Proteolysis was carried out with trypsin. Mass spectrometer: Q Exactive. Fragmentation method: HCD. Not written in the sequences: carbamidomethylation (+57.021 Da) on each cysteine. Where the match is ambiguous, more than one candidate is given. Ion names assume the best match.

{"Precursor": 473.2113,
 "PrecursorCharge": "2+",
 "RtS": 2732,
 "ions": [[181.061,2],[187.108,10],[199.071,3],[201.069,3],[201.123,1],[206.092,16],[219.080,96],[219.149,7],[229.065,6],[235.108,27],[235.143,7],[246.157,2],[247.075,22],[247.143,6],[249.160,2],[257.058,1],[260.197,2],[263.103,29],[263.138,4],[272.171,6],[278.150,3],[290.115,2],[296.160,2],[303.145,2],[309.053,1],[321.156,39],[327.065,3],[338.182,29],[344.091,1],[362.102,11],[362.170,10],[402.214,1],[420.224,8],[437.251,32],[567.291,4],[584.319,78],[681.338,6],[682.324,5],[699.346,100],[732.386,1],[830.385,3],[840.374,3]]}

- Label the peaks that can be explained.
  y2 +YR at 338.182; y3 +V at 437.251; y4 +F at 584.319; y5 +D at 699.346; y6 +M at 830.385; b2 +DM at 247.075; b3 +D at 362.102; y2-NH3 at 321.156; y3-NH3 at 420.224; y4-NH3 at 567.291; y5-H2O at 681.338; y5-NH3 at 682.324; b2-H2O at 229.065; b3-H2O at 344.091; a2 at 219.080; internal FV-CO at 219.149; internal DF-CO at 235.108; internal VY-CO at 235.143; internal FV at 247.143; internal DF at 263.103; internal VY at 263.138; internal DFV at 362.170

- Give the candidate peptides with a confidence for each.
  DMDFVYR
Confidence: 0.99

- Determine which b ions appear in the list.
  b2 and b3.

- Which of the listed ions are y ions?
  y2, y3, y4, y5 and y6.